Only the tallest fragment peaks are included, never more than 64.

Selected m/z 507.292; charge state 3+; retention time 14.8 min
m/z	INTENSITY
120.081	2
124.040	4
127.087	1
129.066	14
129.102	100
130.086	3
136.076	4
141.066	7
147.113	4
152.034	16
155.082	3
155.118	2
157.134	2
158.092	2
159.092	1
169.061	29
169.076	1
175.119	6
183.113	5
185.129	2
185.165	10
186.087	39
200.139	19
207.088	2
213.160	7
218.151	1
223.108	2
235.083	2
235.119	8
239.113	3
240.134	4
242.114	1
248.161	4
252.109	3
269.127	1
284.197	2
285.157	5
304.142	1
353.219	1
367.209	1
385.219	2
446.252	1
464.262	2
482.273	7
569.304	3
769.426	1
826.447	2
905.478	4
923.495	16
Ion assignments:
ion	m/z
y1-H2O	129.102
y1-NH3	130.086
y1	147.113
a2	158.092
b2-NH3	169.061
b2	186.087
int. PGS	242.114
y2	248.161
int. VLA	284.197
b3	285.157
y3-H2O	367.209
y3	385.219
y4-H2O	464.262
y4	482.273
y5	569.304
y7	769.426
y8	826.447
y9-H2O	905.478
y9	923.495
Interpretation: GQVLAKPGSISPHTK (confident)
Formula: C67H114N20O20
Calculated monoisotopic mass: 1518.8518 Da
Share of listed intensity explained: 63%
Bond coverage: 10 of 14
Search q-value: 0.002
Precursor neutral mass: 1518.854 Da
Residues the ladder does not order: G1-Q2, L4-K6, S9-I10

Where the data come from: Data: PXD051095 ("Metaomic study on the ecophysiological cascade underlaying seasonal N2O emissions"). The proteins were cleaved with trypsin. Data were collected with HCD fragmentation on Q Exactive Plus.